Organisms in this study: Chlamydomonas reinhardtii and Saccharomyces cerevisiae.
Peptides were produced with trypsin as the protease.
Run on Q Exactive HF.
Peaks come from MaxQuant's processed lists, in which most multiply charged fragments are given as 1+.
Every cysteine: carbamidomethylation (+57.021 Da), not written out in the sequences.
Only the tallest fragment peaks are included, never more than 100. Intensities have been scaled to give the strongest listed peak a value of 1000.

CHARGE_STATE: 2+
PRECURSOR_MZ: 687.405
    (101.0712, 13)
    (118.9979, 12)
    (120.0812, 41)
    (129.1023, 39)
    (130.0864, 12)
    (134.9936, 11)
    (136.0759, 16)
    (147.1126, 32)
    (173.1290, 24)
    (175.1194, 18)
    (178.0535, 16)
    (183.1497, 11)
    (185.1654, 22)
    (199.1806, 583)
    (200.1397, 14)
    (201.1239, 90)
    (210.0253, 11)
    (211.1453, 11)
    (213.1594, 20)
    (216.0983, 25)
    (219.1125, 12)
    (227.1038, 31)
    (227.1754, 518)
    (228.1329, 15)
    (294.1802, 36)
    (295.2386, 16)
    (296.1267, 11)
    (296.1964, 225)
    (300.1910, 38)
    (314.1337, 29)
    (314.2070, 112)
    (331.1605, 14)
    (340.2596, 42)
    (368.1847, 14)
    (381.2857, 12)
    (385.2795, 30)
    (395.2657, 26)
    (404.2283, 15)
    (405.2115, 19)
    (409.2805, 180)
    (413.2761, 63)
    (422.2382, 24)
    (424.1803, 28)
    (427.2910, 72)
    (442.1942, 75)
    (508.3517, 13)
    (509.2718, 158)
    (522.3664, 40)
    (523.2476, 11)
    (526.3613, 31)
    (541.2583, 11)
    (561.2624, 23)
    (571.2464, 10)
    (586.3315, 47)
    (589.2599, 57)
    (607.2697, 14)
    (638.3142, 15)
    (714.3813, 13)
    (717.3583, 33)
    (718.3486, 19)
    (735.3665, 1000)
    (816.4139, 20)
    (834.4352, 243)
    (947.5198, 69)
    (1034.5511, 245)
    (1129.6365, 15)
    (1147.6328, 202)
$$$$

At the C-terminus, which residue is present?
Lysine, symbol K.

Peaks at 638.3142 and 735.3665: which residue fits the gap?
Gap of 97.0523 observed, consistent with residue mass 97.0528 for proline (P).

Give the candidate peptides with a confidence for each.
IIISLVPESQFK (99%)

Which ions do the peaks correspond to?
101.07	Q immonium
120.08	F immonium
129.10	y1-H2O
130.09	y1-NH3
147.11	y1
173.13	int(IS-CO)
185.17	int(LV-CO)
199.18	a2
201.12	int(IS)
213.16	int(LV)
216.10	int(SQ)
227.10	int(PE)
227.18	b2
294.18	y2
296.20	int(IIS-H2O)
300.19	int(SLV)
314.13	int(PES)
314.21	int(IIS)
340.26	b3
368.18	y6++
404.23	y3-H2O
405.21	y3-NH3
409.28	b4-H2O
413.28	int(ISLV)
422.24	y3
427.29	b4
442.19	int(PESQ)
509.27	y4
522.37	b5-H2O
589.26	int(PESQF)
638.31	y5
717.36	y6-H2O
735.37	y6
834.44	y7
947.52	y8
1034.55	y9
1147.63	y10